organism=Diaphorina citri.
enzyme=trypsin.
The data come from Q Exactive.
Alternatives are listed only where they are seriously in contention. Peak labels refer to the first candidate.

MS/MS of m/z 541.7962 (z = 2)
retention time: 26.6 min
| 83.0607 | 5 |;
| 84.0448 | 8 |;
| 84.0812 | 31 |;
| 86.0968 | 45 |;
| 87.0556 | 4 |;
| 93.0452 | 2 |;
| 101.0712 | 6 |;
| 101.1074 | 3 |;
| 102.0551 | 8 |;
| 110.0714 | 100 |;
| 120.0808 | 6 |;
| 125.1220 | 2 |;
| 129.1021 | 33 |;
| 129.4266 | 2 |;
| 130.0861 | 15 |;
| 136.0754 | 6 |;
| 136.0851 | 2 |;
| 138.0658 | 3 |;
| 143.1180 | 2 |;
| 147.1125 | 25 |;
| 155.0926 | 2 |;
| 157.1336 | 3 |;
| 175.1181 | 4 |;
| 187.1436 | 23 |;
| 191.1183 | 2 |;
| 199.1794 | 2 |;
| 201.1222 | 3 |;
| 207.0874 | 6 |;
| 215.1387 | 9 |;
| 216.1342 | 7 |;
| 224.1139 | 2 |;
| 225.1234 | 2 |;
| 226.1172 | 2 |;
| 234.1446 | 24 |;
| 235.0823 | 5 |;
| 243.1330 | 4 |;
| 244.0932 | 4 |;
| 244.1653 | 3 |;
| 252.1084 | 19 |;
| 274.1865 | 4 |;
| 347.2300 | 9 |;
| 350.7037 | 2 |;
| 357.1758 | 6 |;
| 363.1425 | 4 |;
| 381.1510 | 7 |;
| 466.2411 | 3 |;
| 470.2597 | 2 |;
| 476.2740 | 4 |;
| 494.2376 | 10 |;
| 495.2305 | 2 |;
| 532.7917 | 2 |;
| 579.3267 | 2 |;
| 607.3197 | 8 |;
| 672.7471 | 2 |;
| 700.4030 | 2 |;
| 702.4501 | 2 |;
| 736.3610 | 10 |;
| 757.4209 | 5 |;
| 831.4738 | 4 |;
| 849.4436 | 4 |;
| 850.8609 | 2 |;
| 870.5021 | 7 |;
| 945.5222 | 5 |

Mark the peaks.
147.1125 (y1) | 234.1446 (y2) | 347.2300 (y3) | 476.2740 (y4) | 831.4738 (y7) | 945.5222 (y8) | 252.1084 (b2) | 381.1510 (b3) | 494.2376 (b4) | 607.3197 (b5) | 736.3610 (b6) | 849.4436 (b7) | 129.1021 (y1-H2O) | 130.0861 (y1-NH3) | 216.1342 (y2-H2O) | 235.0823 (b2-NH3) | 363.1425 (b3-H2O) | 224.1139 (a2) | 466.2411 (a4) | 579.3267 (a5) | 532.7917 (p-H2O 2+) | 201.1222 (internal-LS) | 215.1387 (internal-EL-CO) | 225.1234 (internal-EL-H2O) | 243.1330 (internal-EL) | 244.0932 (internal-NE) | 357.1758 (internal-NEL) | 470.2597 (internal-NELI) | 84.0448 (Imm-E-H2O) | 84.0812 (Imm-K-NH3) | 86.0968 (Imm-L/I) | 87.0556 (Imm-N) | 101.1074 (Imm-K) | 102.0551 (Imm-E) | 110.0714 (Imm-H)

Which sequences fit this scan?
HNELIELSK
P(correct): 99%

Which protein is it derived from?
Fruit bromelain-like (LOC103506565, A0A3Q0ISQ6), residues 194 to 202.